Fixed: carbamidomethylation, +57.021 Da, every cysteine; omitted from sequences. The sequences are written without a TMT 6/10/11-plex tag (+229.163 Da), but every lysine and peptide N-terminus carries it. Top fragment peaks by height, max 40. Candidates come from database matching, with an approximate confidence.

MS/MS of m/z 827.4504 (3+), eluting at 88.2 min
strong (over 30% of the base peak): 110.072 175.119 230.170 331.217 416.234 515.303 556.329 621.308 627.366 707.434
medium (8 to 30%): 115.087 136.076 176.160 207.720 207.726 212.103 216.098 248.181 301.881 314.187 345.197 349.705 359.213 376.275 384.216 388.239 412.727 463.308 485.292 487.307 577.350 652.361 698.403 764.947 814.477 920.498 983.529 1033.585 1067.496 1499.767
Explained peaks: y1 +R 175.119; y7 814.477; y10++ +LKE 707.434; y11++ +D 764.947; y15++ 983.529; b1 +D 345.197; b2 +A 416.234; b3 +V 515.303; b4 +H 652.361; b8 1067.496; a2 388.239; a3 487.307; imm(H) 110.072; tag ion 230.170
Putative peptide: DAVHANDDLKENIAIVER
Conf.: 85%
Formula: C101[13C]8H180N28[15N]2O35
Monoisotopic mass: 2479.3436 Da
Precursor mass error: -5.8 ppm
Share of listed intensity explained: 45%
Cleavages seen: 8 of 17
Protein: Myosin-6 (Myh6, Q02566)
Location: 1661-1678
Precursor neutral mass: 2479.329 Da

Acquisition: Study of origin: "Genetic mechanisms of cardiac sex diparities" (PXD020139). The sample originates from Mus musculus. Sample conditions: material: heart; mixed conditions: sexes and strains or genotypes in one TMT set; fraction: 3. The proteins underwent trypsin digestion. The peptide ions were fragmented by HCD; the mass spectrometer was Q Exactive HF.